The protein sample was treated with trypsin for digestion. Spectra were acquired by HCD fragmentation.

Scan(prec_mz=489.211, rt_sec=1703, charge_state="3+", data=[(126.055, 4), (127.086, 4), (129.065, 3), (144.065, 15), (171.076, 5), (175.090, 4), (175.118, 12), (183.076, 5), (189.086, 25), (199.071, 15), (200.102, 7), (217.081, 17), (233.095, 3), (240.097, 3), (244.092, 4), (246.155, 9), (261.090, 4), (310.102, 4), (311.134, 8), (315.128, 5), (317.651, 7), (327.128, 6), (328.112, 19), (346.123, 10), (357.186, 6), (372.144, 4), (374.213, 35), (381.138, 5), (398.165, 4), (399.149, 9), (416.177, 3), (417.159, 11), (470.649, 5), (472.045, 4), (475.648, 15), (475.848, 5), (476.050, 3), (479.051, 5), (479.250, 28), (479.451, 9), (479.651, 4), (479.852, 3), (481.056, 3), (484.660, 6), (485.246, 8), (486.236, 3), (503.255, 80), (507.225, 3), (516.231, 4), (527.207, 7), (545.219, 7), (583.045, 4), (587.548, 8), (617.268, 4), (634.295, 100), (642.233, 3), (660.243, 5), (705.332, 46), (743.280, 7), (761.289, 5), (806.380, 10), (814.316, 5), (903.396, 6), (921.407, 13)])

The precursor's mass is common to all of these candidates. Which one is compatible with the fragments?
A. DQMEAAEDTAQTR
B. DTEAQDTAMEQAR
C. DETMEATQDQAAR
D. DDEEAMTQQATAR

B. Counting the matched b and y ions gives 2 for A, 15 for B, 3 for C and 2 for D.

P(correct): 0.99
Explained peaks: 175.118 y1; 189.086 a2; 199.071 b2-H2O; 200.102 int. AQ; 217.081 b2; 233.095 int. ME-CO; 244.092 int. QD; 246.155 y2; 261.090 int. ME; 315.128 int. AQD; 317.651 y5 2+; 328.112 b3-H2O; 346.123 b3; 357.186 y3-NH3; 374.213 y3; 399.149 b4-H2O; 416.177 int. AQDT; 417.159 b4; 485.246 y4-H2O; 503.255 y4; 516.231 y9-H2O 2+; 527.207 b5-H2O; 545.219 b5; 617.268 y5-NH3; 634.295 y5; 642.233 b6-H2O; 660.243 b6; 705.332 y6; 743.280 b7-H2O; 761.289 b7; 806.380 y7; 814.316 b8-H2O; 903.396 y8-H2O; 921.407 y8